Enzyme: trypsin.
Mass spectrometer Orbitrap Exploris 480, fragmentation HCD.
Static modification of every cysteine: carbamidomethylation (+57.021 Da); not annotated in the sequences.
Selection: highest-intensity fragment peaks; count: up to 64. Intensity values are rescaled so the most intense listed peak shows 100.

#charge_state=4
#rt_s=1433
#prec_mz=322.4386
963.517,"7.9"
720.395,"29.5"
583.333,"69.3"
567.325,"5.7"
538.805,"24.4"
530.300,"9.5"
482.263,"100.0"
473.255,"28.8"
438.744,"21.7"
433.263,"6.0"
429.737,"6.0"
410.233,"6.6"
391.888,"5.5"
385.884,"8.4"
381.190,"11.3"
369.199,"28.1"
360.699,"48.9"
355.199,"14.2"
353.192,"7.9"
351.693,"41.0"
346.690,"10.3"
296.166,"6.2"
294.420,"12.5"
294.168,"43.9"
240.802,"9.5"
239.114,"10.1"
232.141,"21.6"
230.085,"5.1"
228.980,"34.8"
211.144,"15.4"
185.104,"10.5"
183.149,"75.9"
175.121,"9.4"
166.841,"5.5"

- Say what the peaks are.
  y1 (175.121), a2 (183.149), y3^2 (185.104), b2 (211.144), y2 (232.141), int(HT) (239.114), y6^3 (240.802), y11^4 (294.168), y11^4 13C (294.420), y6-H2O^2 (351.693), int(PISG) (355.199), y6^2 (360.699), y3 (369.199), int(SGVH) (381.190), y11^3 (391.888), y7^2 (410.233), y8-H2O^2 (429.737), y8^2 (438.744), y9-H2O^2 (473.255), y9^2 (482.263), y10^2 (538.805), y5 (583.333), y6 (720.395), y9 (963.517)

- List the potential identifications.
  LPISGVHTLHGR
Estimated confidence: 99%